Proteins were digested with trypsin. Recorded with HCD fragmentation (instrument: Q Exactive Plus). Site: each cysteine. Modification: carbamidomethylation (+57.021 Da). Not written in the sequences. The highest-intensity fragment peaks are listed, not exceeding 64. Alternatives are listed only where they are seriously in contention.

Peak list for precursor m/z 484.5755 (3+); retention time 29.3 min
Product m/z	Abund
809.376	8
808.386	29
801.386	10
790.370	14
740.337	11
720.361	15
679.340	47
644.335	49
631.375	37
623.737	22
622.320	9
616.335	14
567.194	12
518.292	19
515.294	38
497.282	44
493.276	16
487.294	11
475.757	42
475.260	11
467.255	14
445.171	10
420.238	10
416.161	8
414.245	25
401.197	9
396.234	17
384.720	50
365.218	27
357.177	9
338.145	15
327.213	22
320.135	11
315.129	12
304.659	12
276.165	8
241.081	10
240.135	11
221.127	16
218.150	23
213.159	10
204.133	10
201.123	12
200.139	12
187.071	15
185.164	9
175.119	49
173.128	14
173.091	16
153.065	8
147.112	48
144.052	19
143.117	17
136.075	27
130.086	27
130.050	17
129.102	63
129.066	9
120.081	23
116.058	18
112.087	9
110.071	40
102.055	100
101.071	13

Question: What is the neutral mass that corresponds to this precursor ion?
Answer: The m/z less the proton mass (1.00728), all multiplied by 3, is 1450.705 Da.

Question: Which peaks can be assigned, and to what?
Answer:
ion	m/z
immonium Q	101.071
immonium E	102.055
immonium R-NH3	112.087
immonium F	120.081
y1-H2O	129.102
y1-NH3	130.086
y1	147.112
y2-H2O	200.139
y2-NH3	201.123
y2	218.150
int. GEQ	315.129
b3	327.213
y3	365.218
b4-H2O	396.234
b4	414.245
a5	487.294
y4	493.276
b5-H2O	497.282
b5	515.294
y5	622.320
b6	644.335
y6	679.340
y7-H2O	790.370
y7	808.386

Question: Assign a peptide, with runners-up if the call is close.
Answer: RAVSTEEGEQFAK, 0.99